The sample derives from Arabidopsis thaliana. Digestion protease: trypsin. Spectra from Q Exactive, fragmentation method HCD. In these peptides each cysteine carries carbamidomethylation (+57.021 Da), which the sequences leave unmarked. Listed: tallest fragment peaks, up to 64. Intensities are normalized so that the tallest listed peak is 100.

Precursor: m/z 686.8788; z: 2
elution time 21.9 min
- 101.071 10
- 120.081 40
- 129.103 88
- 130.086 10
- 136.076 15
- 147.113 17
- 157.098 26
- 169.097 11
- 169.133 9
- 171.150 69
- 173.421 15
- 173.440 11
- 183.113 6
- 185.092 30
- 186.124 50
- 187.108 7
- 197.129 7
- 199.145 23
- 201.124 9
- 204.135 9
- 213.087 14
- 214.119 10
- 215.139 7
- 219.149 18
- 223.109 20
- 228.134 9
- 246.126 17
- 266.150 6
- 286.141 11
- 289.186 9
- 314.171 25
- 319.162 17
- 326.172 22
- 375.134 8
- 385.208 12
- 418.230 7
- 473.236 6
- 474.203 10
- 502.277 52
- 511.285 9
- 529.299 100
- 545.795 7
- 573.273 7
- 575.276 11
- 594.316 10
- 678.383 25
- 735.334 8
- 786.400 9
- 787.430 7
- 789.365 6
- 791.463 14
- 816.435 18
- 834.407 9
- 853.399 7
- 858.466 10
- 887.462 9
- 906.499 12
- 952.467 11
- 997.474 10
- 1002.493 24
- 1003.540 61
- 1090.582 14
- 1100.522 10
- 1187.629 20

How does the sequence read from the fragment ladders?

The precursor's neutral mass is 1371.743 Da, given m/z 686.8788 and charge 2+.

y series (read from the C-terminus; start 19.018, water plus a proton):
y1 147.113: +128.095 = K
y3 289.186: +142.073 = possibly A + A
y4 418.230: +129.044 = E
y6 678.383: +260.153 = possibly F + L/I (order not shown)
y7 791.463: +113.080 = L/I
y8 906.499: +115.036 = D
y9 1003.540: +97.041 = P
y10 1090.582: +87.042 = S
y11 1187.629: +97.047 = P
Final y -> MH+: 185.12 = possibly G + K (order not shown)

Sequence with mass gaps: {185.12}PSPDL{260.153}E{142.073}K. L is written for L/I.

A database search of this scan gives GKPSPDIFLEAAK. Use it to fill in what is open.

GK weighs 185.116, for the gap of 185.12.
FL weighs 260.152, for the gap of 260.153.
AA weighs 142.074, for the gap of 142.073.
Whole peptide: calculated 1371.740 Da, measured 1371.743.

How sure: high
Annotated peaks: imm(F) = 120.08 | y1-H2O = 129.10 | y1-NH3 = 130.09 | y1 = 147.11 | b2-NH3 = 169.10 | b2 = 186.12 | y2-NH3 = 201.12 | b3-NH3 = 266.15 | y3 = 289.19 | int. LEA = 314.17 | int. PDI = 326.17 | int. LEAA = 385.21 | y4 = 418.23 | int. PDIF = 473.24 | y9++ = 502.28 | y10++ = 545.80 | y11++ = 594.32 | y6 = 678.38 | y7 = 791.46 | y8 = 906.50 | y9 = 1003.54 | y10 = 1090.58 | y11 = 1187.63